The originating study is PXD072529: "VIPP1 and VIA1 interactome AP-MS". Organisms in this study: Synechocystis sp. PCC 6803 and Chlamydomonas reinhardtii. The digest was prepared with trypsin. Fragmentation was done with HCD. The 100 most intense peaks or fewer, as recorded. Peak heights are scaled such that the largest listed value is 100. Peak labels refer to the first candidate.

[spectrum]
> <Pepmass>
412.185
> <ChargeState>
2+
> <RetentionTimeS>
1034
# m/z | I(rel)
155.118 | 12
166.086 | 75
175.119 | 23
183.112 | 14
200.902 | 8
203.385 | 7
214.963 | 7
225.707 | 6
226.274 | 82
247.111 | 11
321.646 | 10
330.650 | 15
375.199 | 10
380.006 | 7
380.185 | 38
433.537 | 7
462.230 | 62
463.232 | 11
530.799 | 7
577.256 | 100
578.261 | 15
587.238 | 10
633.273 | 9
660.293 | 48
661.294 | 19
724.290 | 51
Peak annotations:
  175.119 y1
  375.199 y3
  462.230 y4
  577.256 y5
  724.290 y6
  247.111 b2
  660.293 y6-CH4SO
  183.112 b2-CH4SO
  380.185 p-CH4SO^2
  463.232 y4 isotope
  578.261 y5 isotope
  661.294 y6-CH4SO isotope
Suggested sequence: VM[+15.9949]DSAER [near certain]
Modifications: oxidation on M2
Elemental formula: C31H54N10O14S
Calculated mass: 822.3542 Da
Matched intensity: 60%
Backbone bonds with an ion: 5 of 6
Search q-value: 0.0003
Source protein: Uncharacterized protein (CHLRE_12g535851v5, A0A2K3D552)
Species: Chlamydomonas reinhardtii
Stretches of unproven order: A5-E6